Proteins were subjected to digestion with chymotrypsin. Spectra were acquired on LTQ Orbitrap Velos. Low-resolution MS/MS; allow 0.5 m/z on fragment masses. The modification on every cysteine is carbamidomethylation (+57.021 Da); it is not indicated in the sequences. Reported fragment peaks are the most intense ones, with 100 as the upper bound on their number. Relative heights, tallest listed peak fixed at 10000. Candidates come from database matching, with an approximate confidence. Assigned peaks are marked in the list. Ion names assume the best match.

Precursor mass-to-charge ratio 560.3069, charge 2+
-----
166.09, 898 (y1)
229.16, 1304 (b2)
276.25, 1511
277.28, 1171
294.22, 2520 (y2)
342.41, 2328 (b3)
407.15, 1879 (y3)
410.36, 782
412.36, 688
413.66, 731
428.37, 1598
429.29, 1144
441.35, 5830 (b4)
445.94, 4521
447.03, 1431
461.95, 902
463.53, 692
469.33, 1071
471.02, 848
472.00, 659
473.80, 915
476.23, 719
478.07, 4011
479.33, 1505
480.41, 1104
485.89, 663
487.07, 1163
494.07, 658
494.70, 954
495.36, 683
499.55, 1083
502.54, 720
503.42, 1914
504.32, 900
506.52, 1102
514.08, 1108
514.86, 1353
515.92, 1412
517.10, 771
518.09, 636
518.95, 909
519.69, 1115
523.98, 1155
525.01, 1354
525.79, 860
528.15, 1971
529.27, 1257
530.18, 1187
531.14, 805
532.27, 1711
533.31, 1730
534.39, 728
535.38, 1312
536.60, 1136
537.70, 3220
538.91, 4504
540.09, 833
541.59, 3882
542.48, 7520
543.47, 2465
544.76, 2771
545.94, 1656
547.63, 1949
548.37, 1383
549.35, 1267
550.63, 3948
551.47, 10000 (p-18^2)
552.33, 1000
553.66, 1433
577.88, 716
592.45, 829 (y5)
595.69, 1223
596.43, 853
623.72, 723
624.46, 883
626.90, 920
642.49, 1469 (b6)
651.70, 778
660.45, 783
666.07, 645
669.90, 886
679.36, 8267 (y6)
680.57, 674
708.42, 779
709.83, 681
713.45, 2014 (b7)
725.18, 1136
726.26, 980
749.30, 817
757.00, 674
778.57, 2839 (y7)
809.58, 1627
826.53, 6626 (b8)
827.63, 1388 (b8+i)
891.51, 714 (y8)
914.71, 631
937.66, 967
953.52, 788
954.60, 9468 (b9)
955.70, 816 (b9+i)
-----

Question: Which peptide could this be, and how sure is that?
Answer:
1. DLLVSNAIQF 99%

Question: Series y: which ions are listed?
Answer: y1, y2, y3, y5, y6, y7 and y8.

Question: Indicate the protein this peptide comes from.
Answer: Exportin-2 (CSE1L, P55060), residues 311 to 320.